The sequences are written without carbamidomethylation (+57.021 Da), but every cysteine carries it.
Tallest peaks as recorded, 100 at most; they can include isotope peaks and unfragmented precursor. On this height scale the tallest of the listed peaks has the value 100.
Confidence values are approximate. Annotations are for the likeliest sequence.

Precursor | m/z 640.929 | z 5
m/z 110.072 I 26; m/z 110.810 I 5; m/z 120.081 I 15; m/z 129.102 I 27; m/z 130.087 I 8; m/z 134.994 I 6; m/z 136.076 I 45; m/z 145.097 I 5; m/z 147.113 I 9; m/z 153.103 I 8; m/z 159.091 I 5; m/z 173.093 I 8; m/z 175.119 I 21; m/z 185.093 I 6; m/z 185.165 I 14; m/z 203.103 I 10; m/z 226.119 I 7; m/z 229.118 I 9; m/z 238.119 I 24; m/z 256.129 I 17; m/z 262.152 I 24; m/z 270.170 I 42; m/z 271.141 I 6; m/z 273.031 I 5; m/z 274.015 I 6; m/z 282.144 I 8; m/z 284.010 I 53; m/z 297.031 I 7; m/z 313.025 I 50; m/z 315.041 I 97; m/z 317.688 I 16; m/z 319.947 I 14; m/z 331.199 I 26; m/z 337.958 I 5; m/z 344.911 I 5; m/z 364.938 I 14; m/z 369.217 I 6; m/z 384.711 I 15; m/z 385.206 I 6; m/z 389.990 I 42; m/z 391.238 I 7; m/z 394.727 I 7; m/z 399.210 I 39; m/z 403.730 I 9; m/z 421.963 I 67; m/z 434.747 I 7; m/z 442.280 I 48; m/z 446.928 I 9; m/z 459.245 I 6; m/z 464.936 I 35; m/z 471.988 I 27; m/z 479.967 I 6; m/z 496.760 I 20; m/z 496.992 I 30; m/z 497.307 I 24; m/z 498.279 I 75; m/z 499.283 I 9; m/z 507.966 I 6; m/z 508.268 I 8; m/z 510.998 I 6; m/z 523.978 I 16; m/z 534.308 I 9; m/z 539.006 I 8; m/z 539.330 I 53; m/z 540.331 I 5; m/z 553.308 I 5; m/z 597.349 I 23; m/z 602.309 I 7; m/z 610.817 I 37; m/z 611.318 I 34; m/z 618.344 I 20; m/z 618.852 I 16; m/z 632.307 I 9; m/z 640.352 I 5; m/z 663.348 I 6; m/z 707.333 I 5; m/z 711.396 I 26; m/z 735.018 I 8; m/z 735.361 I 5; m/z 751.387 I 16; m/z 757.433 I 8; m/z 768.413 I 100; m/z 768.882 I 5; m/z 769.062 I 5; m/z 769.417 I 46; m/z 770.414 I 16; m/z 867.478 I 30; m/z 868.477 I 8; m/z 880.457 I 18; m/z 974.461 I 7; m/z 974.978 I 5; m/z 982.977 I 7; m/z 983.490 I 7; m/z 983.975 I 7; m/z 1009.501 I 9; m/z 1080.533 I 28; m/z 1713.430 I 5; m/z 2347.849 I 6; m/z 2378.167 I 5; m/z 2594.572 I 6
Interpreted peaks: y7 768.413; y4 498.279; y7 M+1 769.417; y3 399.210; y8 867.478; y6 711.396; imm. H 110.072; internal-PGT-H2O 238.119; y2 262.152; y5 597.349; y1 175.119; y12^2+ 618.344; internal-PGT 256.129; y7 M+2 770.414; y7-NH3 751.387; y7^2+ 384.711; y4 M+1 499.283; b28^3+ 1009.501; b16^3+ 632.307; y8 M+1 868.477; b2-H2O 282.144; b11-H2O^2+ 602.309; internal-APG 226.119; b17-H2O^2+ 974.461; internal-VGN 271.141; internal-PGTL 369.217; b13^2+ 768.882; b19^3+ 707.333; imm. W 159.091
Sequence: (+42.01)-KEVVHATEGLDWEDKDAPGTLVGNVVHSR (90%)
Calculated mass: 3199.5898 Da
Bonds covered: 12 of 28
Organism: Homo sapiens
Precursor neutral mass: 3199.609 Da
Order taken from the database: K1-E13, D14-D16, P18-G19, T20-L21

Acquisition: The sample originates from Homo sapiens. Fragmentation technique: HCD.